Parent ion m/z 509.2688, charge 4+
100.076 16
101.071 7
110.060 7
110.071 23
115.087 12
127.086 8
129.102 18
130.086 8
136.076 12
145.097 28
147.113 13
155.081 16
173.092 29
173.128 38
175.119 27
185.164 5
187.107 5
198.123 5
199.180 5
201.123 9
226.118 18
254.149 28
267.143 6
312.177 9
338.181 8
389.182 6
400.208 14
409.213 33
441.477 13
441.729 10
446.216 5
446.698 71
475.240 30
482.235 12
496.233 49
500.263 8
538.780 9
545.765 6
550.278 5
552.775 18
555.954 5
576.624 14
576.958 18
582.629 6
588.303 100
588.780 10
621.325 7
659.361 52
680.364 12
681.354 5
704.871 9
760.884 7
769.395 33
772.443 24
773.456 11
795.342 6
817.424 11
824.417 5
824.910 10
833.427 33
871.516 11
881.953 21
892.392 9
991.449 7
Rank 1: ATVPQEERHDVIALYHR - 99%
Modified residues: none | Formula: C89H140N28O27 | Calculated monoisotopic mass: 2033.0443 Da | Precursor error: +0.9 ppm | Backbone bonds with an ion: 11 of 16 | Organism: Homo sapiens | Observed mass: 2033.046 Da | Residues whose order the peaks leave open: A1-T2, E7-D10, A13-L14
Labelled peaks:
* 175.119 = y1
* 312.177 = y2
* 475.240 = y3
* 659.361 = y5
* 772.443 = y6
* 871.516 = y7
* 704.871 = y11++
* 769.395 = y12++
* 833.427 = y13++
* 555.954 = y13+++
* 881.953 = y14++
* 588.303 = y14+++
* 441.477 = y14++++
* 621.325 = y15+++
* 173.092 = b2
* 760.884 = y12-NH3++
* 824.417 = y13-H2O++
* 824.910 = y13-NH3++
* 155.081 = b2-H2O
* 254.149 = b3-H2O
* 145.097 = a2
* 173.128 = internal-TV-CO
* 198.123 = internal-PQ-CO
* 201.123 = internal-TV
* 226.118 = internal-PQ
* 101.071 = immonium Q
* 110.071 = immonium H
* 136.076 = immonium Y
* 441.729 = y14++++ isotope

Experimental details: Sample origin: Homo sapiens. Proteolysis: trypsin. The experiment used HCD for fragmentation.